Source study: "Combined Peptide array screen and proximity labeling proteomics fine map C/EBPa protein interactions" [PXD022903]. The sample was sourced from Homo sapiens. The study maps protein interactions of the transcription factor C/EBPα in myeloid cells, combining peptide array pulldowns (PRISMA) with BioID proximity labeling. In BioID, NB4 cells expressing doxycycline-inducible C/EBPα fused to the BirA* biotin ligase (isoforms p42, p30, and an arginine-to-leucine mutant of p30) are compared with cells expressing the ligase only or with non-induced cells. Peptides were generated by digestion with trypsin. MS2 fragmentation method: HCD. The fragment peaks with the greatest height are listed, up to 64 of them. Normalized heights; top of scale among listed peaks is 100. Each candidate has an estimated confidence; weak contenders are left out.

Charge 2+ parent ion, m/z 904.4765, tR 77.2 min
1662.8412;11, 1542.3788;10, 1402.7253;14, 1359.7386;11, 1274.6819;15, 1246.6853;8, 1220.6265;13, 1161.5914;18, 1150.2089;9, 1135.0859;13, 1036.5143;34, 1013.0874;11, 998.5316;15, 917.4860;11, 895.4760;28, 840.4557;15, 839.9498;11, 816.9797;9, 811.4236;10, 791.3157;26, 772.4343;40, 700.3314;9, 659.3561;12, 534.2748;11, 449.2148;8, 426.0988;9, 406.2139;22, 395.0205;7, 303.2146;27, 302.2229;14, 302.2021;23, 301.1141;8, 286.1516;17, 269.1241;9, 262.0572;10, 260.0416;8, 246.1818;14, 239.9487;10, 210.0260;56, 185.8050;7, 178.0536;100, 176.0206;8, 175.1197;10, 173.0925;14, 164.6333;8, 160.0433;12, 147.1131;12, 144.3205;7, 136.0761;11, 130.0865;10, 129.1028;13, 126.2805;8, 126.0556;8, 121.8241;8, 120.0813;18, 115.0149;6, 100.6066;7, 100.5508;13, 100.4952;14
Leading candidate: ERYPILPEYLQC(+57.02)VK
P(correct): 99%
Could also be: none
PTMs: carbamidomethylation on C12 | Molecular formula: C83H130N20O23S | Error: +2.5 ppm | Intensity explained: 37% | Backbone bonds with an ion: 11 of 13 | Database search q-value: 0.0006 | Measured neutral mass: 1806.938 Da | Residues whose order the peaks leave open: P4-I5, P7-E8
Peak identities: 147.1131 = y1, 246.1818 = y2, 406.2139 = y3, 534.2748 = y4, 1036.5143 = y8, 1359.7386 = y11, 839.9498 = y13^2+, 286.1516 = b2, 449.2148 = b3, 659.3561 = b5, 772.4343 = b6, 998.5316 = b8, 1161.5914 = b9, 1274.6819 = b10, 129.1028 = y1-H2O, 130.0865 = y1-NH3, 269.1241 = b2-NH3, 1246.6853 = a10, 895.4760 = prec-H2O^2+, 136.0761 = imm Y, 840.4557 = y13^2+ isotope